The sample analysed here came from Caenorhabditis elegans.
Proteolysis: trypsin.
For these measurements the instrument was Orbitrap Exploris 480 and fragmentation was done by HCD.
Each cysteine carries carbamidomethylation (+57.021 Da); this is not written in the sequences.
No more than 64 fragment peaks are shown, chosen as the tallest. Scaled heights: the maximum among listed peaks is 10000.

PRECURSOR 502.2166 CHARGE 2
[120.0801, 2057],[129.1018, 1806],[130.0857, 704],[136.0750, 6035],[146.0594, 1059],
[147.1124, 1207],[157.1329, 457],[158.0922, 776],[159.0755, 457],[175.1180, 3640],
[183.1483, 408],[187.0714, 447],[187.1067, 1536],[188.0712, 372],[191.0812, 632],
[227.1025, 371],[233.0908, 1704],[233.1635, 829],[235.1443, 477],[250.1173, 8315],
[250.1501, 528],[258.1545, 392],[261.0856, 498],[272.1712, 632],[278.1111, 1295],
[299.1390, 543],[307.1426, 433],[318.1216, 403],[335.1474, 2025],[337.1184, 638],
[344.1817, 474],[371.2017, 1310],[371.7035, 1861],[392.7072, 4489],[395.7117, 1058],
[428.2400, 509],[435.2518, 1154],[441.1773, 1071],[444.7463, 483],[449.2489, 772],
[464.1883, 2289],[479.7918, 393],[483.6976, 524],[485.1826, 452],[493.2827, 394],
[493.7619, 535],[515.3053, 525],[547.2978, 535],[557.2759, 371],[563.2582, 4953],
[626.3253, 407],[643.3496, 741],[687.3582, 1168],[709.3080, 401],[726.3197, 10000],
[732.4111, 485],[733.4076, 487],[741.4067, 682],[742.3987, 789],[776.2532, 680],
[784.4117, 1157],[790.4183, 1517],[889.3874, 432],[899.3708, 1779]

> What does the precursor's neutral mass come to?
1002.419 Da [(m/z − 1.00728) × 2].

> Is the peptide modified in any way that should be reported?
No, none to report.

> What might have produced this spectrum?
NYYVECR
ID confidence: almost certain

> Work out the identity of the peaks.
175.1180 (y1); 335.1474 (y2); 464.1883 (y3); 563.2582 (y4); 726.3197 (y5); 889.3874 (y6); 278.1111 (b2); 441.1773 (b3); 158.0922 (y1-NH3); 318.1216 (y2-NH3); 261.0856 (b2-NH3); 250.1173 (a2); 136.0750 (immonium Y)

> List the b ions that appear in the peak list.
b2 and b3.

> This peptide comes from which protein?
Probable ATP-dependent RNA helicase DDX55 homolog (ZK512.2, P34640), residues 234 to 240; the same sequence is also encoded elsewhere (other genes: 1).